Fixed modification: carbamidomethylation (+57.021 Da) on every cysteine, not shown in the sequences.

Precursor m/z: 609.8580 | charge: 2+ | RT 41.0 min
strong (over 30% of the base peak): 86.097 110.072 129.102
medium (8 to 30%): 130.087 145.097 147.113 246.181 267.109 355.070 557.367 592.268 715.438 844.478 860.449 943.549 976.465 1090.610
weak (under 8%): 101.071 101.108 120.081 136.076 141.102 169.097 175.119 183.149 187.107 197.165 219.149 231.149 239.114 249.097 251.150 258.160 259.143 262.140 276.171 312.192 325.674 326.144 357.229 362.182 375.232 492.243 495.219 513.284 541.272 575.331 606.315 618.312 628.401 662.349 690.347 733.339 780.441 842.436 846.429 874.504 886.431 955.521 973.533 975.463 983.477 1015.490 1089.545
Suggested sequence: KFVESAPTIVK
Confidence: 99%
Modified residues: none | Calculated monoisotopic mass: 1217.7020 Da | Precursor mass error: -0.4 ppm | Share of listed intensity explained: 57% | Backbone bonds with an ion: 9 of 10 | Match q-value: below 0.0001 | Source protein: GM03767p (mRpL12, Q9VSR5) | Protein's organism: Drosophila melanogaster | Precursor neutral mass: 1217.701 Da | Order not shown by the fragments: P7-T8
Identified fragments:
| m/z | ion |
|---|---|
| 86.097 | immonium L/I |
| 101.108 | a1 |
| 120.081 | immonium F |
| 129.102 | y1-18 |
| 130.087 | y1-17 |
| 147.113 | y1 |
| 246.181 | y2 |
| 258.160 | b2-18 |
| 259.143 | b2-17 |
| 276.171 | b2 |
| 312.192 | int. PTI |
| 357.229 | b3-18 |
| 375.232 | b3 |
| 557.367 | y5 |
| 628.401 | y6 |
| 662.349 | b6 |
| 715.438 | y7 |
| 842.436 | b8-18 |
| 844.478 | y8 |
| 860.449 | b8 |
| 943.549 | y9 |
| 955.521 | b9-18 |
| 973.533 | b9 |
| 1090.610 | y10 |

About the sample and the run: The sample was obtained from Drosophila melanogaster. Recorded for this sample: material: flight muscle. The proteins were cleaved with trypsin. Acquisition: HCD on Q Exactive HF.